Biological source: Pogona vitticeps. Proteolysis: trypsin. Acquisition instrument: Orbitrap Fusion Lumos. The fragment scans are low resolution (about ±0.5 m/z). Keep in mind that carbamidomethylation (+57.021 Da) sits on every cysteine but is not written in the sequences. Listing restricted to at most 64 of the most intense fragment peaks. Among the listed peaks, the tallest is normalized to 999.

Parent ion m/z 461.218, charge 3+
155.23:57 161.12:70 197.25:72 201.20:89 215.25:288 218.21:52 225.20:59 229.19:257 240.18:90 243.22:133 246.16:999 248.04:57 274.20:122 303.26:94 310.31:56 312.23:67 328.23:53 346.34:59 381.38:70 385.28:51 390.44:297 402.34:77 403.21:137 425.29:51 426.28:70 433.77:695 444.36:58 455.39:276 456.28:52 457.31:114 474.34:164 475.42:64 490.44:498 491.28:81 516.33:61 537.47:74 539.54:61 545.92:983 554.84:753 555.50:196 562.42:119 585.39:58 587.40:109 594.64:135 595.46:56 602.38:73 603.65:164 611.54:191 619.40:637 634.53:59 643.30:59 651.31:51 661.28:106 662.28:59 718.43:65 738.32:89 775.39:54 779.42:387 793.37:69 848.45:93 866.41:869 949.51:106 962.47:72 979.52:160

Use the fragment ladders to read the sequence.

Precursor m/z = 461.218, charge = 3+, neutral mass = 1380.632 Da.

The y series goes from the C-terminus, and its starting value is water plus a proton (19.018):
y2 303.26: +284.24 = possibly F + H, or H + M(+15.99), or K/Q + R (order not shown)
y3 402.34: +99.08 = V
y4 562.42: +160.08 = C(+57.02)
y5 619.40: +56.98 = G
y6 779.42: +160.02 = C(+57.02)
y7 866.41: +86.99 = S
y8 979.52: +113.11 = L/I
Spacing between the final y ion and MH+: 402.12 = unidentified residues

Here is the b series, read from the N-terminus and starting from a proton (1.007):
b2 274.20: +273.19 = possibly C(+57.02) + L/I, or S + W (order not shown)
b3 403.21: +129.01 = E
b4 516.33: +113.12 = L/I

Sequence with mass gaps: [273.19]ELSCGCV[284.24]. Each L may be isoleucine.

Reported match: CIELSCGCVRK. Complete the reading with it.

Gap 273.19 -> C(cam)I (273.115)
Gap 284.24 -> RK (284.196)
Whole peptide: calculated 1380.631 Da, measured 1380.632.

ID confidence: very strong
Labelled peaks:
| m/z | ion |
|---|---|
| 303.26 | y2 |
| 402.34 | y3 |
| 562.42 | y4 |
| 619.40 | y5 |
| 310.31 | y5^2+ |
| 779.42 | y6 |
| 390.44 | y6^2+ |
| 866.41 | y7 |
| 433.77 | y7^2+ |
| 979.52 | y8 |
| 490.44 | y8^2+ |
| 554.84 | y9^2+ |
| 611.54 | y10^2+ |
| 274.20 | b2 |
| 403.21 | b3 |
| 516.33 | b4 |
| 848.45 | y7-H2O |
| 545.92 | y9-H2O^2+ |
| 585.39 | b5-H2O |
| 246.16 | a2 |
| 455.39 | p-H2O^3+ |